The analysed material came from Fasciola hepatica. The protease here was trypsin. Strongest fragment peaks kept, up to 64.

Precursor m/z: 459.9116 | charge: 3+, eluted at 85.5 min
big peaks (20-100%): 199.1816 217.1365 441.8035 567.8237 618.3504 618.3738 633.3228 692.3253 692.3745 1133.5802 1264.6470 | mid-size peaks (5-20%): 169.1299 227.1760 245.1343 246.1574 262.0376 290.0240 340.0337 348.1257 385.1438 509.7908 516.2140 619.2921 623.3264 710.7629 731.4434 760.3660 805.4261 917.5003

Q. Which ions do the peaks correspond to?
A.
  618.35 y5
  731.44 y6 +I
  509.79 y8(2+) +TW
  1133.58 y9 +D
  1264.65 y10 +M
  245.13 b2 +LM
  760.37 b6
  217.14 a2
  348.13 MDT internal

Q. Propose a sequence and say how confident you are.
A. LMDTWISDKIR [99%]

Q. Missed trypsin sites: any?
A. Yes, 1; the enzyme did not cut after K9.

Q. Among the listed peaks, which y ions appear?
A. y5, y6, y8, y9 and y10.